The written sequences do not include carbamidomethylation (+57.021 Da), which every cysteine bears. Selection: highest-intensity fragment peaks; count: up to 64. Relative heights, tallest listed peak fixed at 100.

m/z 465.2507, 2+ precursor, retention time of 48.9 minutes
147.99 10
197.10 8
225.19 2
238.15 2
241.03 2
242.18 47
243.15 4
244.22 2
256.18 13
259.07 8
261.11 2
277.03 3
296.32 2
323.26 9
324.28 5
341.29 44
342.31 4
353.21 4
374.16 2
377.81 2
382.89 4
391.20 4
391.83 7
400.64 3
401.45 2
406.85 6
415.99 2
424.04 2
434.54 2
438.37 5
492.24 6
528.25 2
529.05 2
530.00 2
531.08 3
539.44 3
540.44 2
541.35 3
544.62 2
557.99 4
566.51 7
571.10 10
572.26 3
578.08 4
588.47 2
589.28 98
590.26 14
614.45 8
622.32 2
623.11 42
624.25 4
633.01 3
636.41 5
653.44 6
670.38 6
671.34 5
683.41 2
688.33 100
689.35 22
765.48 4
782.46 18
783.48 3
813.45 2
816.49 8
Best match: IKVPTNEE
Estimated probability: 0.99
Close rivals: none in contention
Modifications: none
Precursor error: +0.3 ppm
Explained intensity: 68%
Neutral mass: 928.487 Da
Stretches of unproven order: none
Peak labels: 147.99 [y1] | 225.19 [b2-NH3] | 242.18 [b2] | 323.26 [b3-H2O] | 341.29 [b3] | 374.16 [y3-NH3] | 391.20 [y3] | 438.37 [b4] | 492.24 [y4] | 539.44 [b5] | 589.28 [y5] | 590.26 [y5 13C] | 636.41 [b6-NH3] | 653.44 [b6] | 670.38 [y6-H2O] | 688.33 [y6] | 689.35 [y6 13C] | 765.48 [b7-NH3] | 782.46 [b7] | 783.48 [b7 13C] | 816.49 [y7]

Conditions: Sample origin: Schizosaccharomyces pombe OY26. Recorded for this sample: strain: oy26; material: whole cell lysate; extract: in-gel digest with GluC. Proteins were proteolysed with Glu-C. The instrument was LTQ Orbitrap Elite, and the fragmentation method was CID. Fragments were measured at unit resolution, so match them within 0.5 m/z.